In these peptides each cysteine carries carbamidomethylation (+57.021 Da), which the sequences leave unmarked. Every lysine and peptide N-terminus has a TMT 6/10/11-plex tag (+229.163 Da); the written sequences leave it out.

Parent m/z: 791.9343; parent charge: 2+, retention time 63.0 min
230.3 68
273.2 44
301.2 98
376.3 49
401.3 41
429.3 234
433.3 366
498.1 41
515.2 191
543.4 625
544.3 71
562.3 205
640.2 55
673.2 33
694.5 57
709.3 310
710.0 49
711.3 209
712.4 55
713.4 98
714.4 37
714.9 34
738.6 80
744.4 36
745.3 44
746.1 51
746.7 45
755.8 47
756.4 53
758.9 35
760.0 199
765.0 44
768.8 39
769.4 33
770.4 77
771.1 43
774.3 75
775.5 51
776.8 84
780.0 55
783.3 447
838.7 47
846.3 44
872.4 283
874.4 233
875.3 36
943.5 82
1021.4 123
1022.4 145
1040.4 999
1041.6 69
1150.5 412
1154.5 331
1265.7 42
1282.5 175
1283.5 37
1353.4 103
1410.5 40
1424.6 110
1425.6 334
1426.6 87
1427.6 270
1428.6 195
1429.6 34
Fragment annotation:
- 376.3: y1
- 433.3: y2
- 562.3: y3
- 709.3: y4
- 872.4: y5
- 943.5: y6
- 1040.4: y7
- 1154.5: y8
- 1282.5: y9
- 301.2: b1
- 429.3: b2
- 543.4: b3
- 640.2: b4
- 711.3: b5
- 874.4: b6
- 1021.4: b7
- 1150.5: b8
- 1022.4: y7-H2O
- 1265.7: y9-NH3
- 273.2: a1
- 401.3: a2
- 515.2: a3
- 783.3: parent-H2O^2
- 712.4: b5+i
- 875.3: b6+i
- 1041.6: y7+i
- 1283.5: y9+i
Likeliest peptide: AQNPAYFEGK
Confidence: 99%
PTMs: only the fixed ones
Elemental formula: C67[13C]8H113N15[15N]2O20
Calculated monoisotopic mass: 1581.8557 Da
Precursor error: -1.0 ppm
Share of listed intensity explained: 67%
Bond coverage: 9 of 9
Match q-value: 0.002
Organism: Mus musculus
Neutral mass: 1581.854 Da

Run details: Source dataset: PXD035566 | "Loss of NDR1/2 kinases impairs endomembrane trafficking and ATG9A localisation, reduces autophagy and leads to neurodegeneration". This sample is of Mus musculus origin. The sample: strain: C57BL/6J background; material: hippocampus; time: postnatal day 20; extract: total proteome (phospho-enrichment flow-through), high-pH reversed-phase fraction; tmt mix: 5 control and 5 Ndr1/2 double knockout hippocampi; fraction: high-pH fraction 4. Peptides were produced with trypsin as the protease. How were the spectra acquired? On Orbitrap Eclipse, using CID. Fragment tolerance: 0.5 m/z.